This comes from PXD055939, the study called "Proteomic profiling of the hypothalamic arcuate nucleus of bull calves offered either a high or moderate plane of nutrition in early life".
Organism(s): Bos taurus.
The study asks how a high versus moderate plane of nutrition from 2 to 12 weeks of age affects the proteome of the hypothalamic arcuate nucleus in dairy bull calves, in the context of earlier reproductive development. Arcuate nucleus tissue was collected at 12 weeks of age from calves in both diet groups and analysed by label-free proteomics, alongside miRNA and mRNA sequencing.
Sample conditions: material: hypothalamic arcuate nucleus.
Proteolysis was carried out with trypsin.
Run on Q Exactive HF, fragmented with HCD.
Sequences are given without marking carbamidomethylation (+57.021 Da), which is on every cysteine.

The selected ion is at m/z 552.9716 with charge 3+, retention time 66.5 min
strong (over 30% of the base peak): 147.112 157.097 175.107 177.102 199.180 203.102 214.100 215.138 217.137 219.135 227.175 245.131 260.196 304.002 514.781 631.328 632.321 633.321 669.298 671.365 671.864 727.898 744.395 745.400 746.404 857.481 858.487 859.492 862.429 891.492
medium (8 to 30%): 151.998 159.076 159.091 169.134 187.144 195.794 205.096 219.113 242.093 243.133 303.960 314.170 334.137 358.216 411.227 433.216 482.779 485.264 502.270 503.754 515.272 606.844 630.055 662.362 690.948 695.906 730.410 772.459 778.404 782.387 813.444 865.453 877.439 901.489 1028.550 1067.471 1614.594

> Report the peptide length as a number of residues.
Length: 15 residues.

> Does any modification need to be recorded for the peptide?
Yes, the peptide is modified: oxidation on M10.

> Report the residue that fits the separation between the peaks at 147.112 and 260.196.
Here the gap is 113.084, a match for leucine or isoleucine (L/I) with its residue mass of 113.084.

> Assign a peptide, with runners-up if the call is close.
* TTIEAIHGLM[Oxidation]SQVIK	very strong

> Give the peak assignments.
727.90 is y13++ | 147.11 is y1 | 671.86 is y12++ isotope | 671.37 is y12++ | 175.11 is a2 | 514.78 is y9++ | 203.10 is b2 | 891.49 is y8 | 260.20 is y2 | 314.17 is internal IEA | 662.36 is y12-H2O++ | 1028.55 is y9 | 606.84 is y11++ | 482.78 is y9-CH4SO++ | 695.91 is y13-CH4SO++